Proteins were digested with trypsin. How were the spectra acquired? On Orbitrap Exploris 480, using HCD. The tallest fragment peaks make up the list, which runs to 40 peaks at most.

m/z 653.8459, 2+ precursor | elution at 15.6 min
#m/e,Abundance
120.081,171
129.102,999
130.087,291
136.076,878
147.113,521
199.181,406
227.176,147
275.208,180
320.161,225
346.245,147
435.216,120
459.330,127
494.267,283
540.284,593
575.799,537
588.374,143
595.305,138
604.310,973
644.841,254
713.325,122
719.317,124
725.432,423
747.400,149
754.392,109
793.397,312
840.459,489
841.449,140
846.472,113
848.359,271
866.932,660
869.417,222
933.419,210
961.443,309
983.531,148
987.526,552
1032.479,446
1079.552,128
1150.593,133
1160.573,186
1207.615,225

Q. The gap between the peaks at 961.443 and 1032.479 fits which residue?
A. That is a gap of 71.036, so it matches alanine (A) (residue mass 71.037).

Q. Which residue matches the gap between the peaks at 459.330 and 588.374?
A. The match is glutamate (E): gap 129.044, residue mass 129.043.

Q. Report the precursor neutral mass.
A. Neutral mass: 1305.677 Da; formula: (m/z − 1.00728) × 2.

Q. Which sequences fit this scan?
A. VGYFDHELAKK
P(correct): 99%

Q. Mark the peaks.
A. imm(F) 120.081, a2 129.102, y1-NH3 130.087, imm(Y) 136.076, y1 147.113, y2 275.208, b3 320.161, y3 346.245, y4 459.330, y8^2 494.267, y9^2 575.799, y5 588.374, y10-H2O^2 595.305, y10^2 604.310, precursor-H2O^2 644.841, b6 719.317, y6 725.432, y7 840.459, b7 848.359, b8 961.443, y8 987.526, b9 1032.479, y9 1150.593, b10 1160.573, y10 1207.615